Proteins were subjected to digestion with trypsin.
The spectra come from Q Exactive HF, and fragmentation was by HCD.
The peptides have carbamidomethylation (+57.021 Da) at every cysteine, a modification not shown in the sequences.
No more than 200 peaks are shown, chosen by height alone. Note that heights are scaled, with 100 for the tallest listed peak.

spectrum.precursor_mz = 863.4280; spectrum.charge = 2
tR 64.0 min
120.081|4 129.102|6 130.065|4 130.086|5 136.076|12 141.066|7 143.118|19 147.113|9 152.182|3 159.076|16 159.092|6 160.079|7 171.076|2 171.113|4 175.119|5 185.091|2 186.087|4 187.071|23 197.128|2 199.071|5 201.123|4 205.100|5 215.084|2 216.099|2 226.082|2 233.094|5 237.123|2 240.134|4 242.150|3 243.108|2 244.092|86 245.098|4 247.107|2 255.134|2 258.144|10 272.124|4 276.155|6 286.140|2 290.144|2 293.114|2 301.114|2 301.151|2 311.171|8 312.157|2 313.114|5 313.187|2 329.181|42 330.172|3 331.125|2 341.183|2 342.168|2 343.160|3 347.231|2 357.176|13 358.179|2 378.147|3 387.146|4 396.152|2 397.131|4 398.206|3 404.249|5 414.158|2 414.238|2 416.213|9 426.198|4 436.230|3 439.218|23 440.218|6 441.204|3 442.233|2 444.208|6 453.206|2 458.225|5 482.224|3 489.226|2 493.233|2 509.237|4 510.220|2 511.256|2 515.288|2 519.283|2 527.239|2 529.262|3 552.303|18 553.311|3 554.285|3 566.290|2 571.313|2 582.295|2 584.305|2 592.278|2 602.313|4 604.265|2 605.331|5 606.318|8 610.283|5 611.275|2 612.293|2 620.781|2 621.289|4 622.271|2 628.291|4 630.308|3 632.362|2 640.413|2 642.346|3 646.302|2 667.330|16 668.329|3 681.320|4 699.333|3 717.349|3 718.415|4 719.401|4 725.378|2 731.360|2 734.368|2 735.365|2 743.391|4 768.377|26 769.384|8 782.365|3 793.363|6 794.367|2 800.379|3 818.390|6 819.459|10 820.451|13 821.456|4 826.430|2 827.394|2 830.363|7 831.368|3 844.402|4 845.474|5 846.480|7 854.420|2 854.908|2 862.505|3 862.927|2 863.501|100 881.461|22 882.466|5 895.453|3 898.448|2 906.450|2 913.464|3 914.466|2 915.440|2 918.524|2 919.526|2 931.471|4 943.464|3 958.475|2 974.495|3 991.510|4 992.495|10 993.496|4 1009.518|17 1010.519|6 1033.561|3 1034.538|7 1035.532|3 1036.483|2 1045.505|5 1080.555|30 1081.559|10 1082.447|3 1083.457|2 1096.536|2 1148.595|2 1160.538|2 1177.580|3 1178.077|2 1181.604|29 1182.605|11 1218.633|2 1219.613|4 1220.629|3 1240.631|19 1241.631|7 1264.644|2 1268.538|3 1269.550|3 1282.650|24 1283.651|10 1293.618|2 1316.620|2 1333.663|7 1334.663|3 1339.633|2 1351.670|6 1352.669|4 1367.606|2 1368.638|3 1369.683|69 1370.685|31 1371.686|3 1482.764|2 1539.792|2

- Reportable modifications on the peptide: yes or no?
  Yes. The peptide carries the following: deamidation on N1.

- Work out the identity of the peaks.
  {"147.113": "y1", "276.155": "y2", "439.218": "y3", "552.303": "y4", "667.330": "y5", "768.377": "y6", "881.461": "y7", "1009.518": "y8", "1080.555": "y9", "1181.604": "y10", "1282.650": "y11", "1369.683": "y12", "1482.764": "y13", "1539.792": "y14", "187.071": "b2", "244.092": "b3", "357.176": "b4", "444.208": "b5", "646.302": "b7", "958.475": "b10", "129.102": "y1-H2O", "130.086": "y1-NH3", "258.144": "y2-H2O", "991.510": "y8-H2O", "992.495": "y8-NH3", "582.295": "y10-H2O(2+)", "1264.644": "y11-H2O", "1351.670": "y12-H2O", "226.082": "b3-H2O", "426.198": "b5-H2O", "628.291": "b7-H2O", "699.333": "b8-H2O", "827.394": "b9-H2O", "159.076": "a2", "216.099": "a3", "329.181": "a4", "416.213": "a5", "854.420": "precursor-H2O(2+)", "854.908": "precursor-NH3(2+)", "143.118": "GI-CO internal", "171.113": "GI internal", "201.123": "IS internal", "242.150": "QL internal", "293.114": "YE internal", "301.151": "TAQ internal", "313.187": "AQL internal", "458.225": "QLTD internal", "136.076": "immonium Y", "245.098": "b3 M+1", "358.179": "b4 M+1", "440.218": "y3 M+1", "553.311": "y4 M+1", "668.329": "y5 M+1", "769.384": "y6 M+1", "882.466": "y7 M+1", "993.496": "y8-NH3 M+1", "1010.519": "y8 M+1", "1081.559": "y9 M+1", "1182.605": "y10 M+1", "1283.651": "y11 M+1", "1352.669": "y12-H2O M+1", "1370.685": "y12 M+1", "1371.686": "y12 M+2"}

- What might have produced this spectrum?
  N[Deamidated]AGISTTAQLTDIYEK
Certainty: very high, 98%

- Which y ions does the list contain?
  y1, y2, y3, y4, y5, y6, y7, y8, y9, y10, y11, y12, y13 and y14.

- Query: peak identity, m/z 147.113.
  m/z 147.113 is assigned as y1, that is, the last residue (K), charge 1+.

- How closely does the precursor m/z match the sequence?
  Calculation gives m/z 863.4307, hence an error of -3.1 ppm.